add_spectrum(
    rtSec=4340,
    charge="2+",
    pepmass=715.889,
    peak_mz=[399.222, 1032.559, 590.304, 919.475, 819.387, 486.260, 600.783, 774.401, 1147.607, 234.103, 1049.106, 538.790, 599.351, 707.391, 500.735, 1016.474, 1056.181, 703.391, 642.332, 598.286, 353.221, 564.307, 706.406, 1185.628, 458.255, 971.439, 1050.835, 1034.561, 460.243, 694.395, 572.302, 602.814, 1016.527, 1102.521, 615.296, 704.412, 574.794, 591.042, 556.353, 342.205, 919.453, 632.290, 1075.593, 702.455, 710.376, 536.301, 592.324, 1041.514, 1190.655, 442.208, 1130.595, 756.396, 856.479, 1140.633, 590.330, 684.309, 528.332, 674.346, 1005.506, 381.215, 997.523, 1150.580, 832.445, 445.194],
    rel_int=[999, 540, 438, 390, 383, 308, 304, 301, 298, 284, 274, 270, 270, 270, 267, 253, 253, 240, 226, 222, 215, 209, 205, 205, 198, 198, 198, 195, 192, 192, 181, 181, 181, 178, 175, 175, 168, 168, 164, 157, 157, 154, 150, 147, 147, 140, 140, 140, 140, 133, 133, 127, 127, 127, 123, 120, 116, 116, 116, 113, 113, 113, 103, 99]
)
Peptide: LGIDISEIKSENL
How sure: 0.99
Next best: -
Modifications: none
Cleavages seen: 7 of 12
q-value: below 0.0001
Organism: Flavobacterium johnsoniae
Order not fixed by the main ion series: L1-I3, K9-E11, N12-L13
Peaks accounted for: 590.30 (y5+) | 703.39 (y6+) | 832.45 (y7+) | 919.48 (y8+) | 460.24 (y8++) | 1032.56 (y9+) | 1147.61 (y10+) | 399.22 (b4+) | 599.35 (b6+) | 1185.63 (b11+) | 445.19 (y4-NH3+) | 572.30 (y5-H2O+) | 381.22 (b4-H2O+) | 710.38 (b7-H2O+) | 707.39 (precursor-NH3++) | 342.21 (internal IDI)

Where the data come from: Organism: Flavobacterium johnsoniae. The sample was digested using trypsin. Spectra were acquired on timsTOF Pro.